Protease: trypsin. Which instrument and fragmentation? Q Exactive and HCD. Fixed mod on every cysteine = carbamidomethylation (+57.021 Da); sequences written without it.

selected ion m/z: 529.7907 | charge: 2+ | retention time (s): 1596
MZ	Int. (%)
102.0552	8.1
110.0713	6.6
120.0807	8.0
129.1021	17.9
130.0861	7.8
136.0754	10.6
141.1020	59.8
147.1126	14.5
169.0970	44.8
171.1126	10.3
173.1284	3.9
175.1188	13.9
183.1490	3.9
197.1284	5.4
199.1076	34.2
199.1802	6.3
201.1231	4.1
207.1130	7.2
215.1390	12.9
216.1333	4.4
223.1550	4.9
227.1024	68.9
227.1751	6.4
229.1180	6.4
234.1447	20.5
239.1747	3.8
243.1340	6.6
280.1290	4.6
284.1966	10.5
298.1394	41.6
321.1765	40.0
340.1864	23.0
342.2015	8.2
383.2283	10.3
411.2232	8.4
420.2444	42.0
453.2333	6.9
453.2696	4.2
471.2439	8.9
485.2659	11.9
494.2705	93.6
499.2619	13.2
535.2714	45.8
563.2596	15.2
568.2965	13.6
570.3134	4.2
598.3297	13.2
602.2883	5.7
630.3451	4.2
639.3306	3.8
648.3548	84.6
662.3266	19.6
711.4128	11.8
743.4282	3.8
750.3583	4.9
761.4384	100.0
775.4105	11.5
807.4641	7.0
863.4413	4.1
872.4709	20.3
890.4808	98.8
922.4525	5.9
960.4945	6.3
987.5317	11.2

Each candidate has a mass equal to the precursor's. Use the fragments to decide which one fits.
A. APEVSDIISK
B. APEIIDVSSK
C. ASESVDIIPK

B fits best.

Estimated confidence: secure, 99%
Ions assigned: imm(E) at 102.0552 | y(1)-H2O+ at 129.1021 | y(1)-NH3+ at 130.0861 | a(2)+ at 141.1020 | y(1)+ at 147.1126 | b(2)+ at 169.0970 | internal PE-CO at 199.1076 | internal II-CO at 199.1802 | internal ID-CO at 201.1231 | internal EI-CO at 215.1390 | y(2)-H2O+ at 216.1333 | internal PE at 227.1024 | internal II at 227.1751 | internal ID at 229.1180 | y(2)+ at 234.1447 | internal EI at 243.1340 | b(3)-H2O+ at 280.1290 | b(3)+ at 298.1394 | y(3)+ at 321.1765 | internal PEI at 340.1864 | internal IID at 342.2015 | a(4)+ at 383.2283 | b(4)+ at 411.2232 | y(4)+ at 420.2444 | internal PEII at 453.2696 | internal EIID at 471.2439 | y(9)-H2O++ at 485.2659 | y(9)++ at 494.2705 | y(5)+ at 535.2714 | internal PEIID at 568.2965 | y(6)-H2O+ at 630.3451 | b(6)+ at 639.3306 | y(6)+ at 648.3548 | y(7)-H2O+ at 743.4282 | y(7)+ at 761.4384 | y(8)-H2O+ at 872.4709 | y(8)+ at 890.4808 | y(9)+ at 987.5317